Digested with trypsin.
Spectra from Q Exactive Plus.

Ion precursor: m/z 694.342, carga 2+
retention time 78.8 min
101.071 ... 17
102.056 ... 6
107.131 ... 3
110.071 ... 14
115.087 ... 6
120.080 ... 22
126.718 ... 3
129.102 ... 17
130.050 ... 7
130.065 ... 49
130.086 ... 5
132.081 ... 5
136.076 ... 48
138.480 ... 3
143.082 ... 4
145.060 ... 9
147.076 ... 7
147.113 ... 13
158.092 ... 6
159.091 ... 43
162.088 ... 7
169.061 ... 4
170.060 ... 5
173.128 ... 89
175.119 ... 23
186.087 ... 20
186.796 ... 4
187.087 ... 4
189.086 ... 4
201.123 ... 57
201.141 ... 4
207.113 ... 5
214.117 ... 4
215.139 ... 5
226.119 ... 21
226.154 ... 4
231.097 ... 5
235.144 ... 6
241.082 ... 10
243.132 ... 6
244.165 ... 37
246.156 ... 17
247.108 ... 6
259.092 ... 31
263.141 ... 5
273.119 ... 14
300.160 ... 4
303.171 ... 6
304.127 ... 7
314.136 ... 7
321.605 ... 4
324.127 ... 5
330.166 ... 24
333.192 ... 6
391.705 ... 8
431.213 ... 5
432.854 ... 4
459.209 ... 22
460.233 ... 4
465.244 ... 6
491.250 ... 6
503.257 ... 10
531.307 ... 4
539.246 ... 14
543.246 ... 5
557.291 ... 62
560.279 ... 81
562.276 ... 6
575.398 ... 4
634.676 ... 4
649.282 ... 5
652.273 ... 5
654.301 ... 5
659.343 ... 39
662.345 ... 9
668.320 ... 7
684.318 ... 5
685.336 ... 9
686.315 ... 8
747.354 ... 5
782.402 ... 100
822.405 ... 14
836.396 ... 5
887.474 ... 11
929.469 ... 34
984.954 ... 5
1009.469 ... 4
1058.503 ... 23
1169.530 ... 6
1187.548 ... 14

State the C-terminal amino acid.
Lysine (K)

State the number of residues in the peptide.
12 residues in total.

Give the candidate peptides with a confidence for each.
SLEEFPQPSEPK, probability 0.99

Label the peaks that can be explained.
782.402 -> y7+ | 173.128 -> a2+ | 557.291 -> y5+ | 201.123 -> b2+ | 244.165 -> y2+ | 929.469 -> y8+ | 259.092 -> int EE | 330.166 -> b3+ | 1058.503 -> y9+ | 120.080 -> imm(F) | 459.209 -> b4+ | 226.119 -> int PQ | 101.071 -> imm(Q) | 129.102 -> y1-H2O+ | 539.246 -> int PQPSE | 1187.548 -> y10+ | 147.113 -> y1+ | 241.082 -> int EE-H2O | 685.336 -> parent-H2O++ | 391.705 -> y7++ | 314.136 -> int PSE | 668.320 -> y6-NH3+ | 1169.530 -> y10-H2O+ | 102.056 -> imm(E) | 243.132 -> int LE | 465.244 -> y8++ | 130.086 -> y1-NH3+ | 431.213 -> a4+ | 231.097 -> int EE-CO | 215.139 -> int LE-CO | 226.154 -> y2-H2O+ | 460.233 -> y4+

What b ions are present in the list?
b2, b3 and b4.